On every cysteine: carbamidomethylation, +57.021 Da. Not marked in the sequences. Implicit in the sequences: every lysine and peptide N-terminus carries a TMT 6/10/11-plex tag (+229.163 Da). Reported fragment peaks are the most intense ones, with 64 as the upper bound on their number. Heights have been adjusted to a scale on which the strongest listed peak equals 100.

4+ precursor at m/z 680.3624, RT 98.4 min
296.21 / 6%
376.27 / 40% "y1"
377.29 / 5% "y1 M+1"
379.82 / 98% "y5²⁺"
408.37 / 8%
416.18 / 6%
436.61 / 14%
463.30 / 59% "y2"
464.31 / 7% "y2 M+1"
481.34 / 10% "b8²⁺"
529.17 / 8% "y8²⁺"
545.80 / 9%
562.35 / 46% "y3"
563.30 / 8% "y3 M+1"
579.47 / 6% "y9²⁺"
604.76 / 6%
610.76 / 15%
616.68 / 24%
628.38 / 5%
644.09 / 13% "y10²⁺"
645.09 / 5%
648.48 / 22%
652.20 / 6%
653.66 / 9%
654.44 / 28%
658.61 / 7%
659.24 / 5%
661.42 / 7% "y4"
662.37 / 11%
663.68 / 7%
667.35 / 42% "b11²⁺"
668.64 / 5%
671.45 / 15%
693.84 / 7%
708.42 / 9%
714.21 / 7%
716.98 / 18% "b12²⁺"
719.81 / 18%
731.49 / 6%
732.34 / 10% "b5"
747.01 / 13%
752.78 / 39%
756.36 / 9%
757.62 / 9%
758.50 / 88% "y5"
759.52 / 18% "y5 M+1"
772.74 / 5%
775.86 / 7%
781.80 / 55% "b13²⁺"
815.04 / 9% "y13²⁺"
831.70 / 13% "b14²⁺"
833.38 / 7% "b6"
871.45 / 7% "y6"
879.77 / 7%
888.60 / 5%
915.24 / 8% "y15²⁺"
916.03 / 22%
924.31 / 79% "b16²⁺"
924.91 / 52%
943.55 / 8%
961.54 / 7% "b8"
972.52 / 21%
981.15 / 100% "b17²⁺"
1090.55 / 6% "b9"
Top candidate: GSEQTTGAENEVETNALPVVSK
Confidence: near certain
Modified residues: only the fixed ones
Mass error: +2.9 ppm
Share of listed intensity explained: 63%
Backbone bonds with an ion: 15 of 21
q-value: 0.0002
Species: Homo sapiens
Neutral mass: 2717.420 Da
Order not fixed by the main ion series: G1-T5, N10-E11, N15-A16

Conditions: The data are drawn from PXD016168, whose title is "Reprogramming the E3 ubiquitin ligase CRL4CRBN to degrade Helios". organism=Homo sapiens. Conditions of this sample: run type: fraction series; strain: Jurkat; material: cells; health: T-cell acute lymphoblastic leukemia cell line; time: 4 hours; tmt channels: vehicle (DMSO) x3, ALV1 1 µM, ALV2 1 µM; fraction: 1. The proteins underwent trypsin digestion. Fragment spectra were generated by CID and measured on Orbitrap Fusion Lumos. MS2 resolution: low (0.5 m/z tolerance).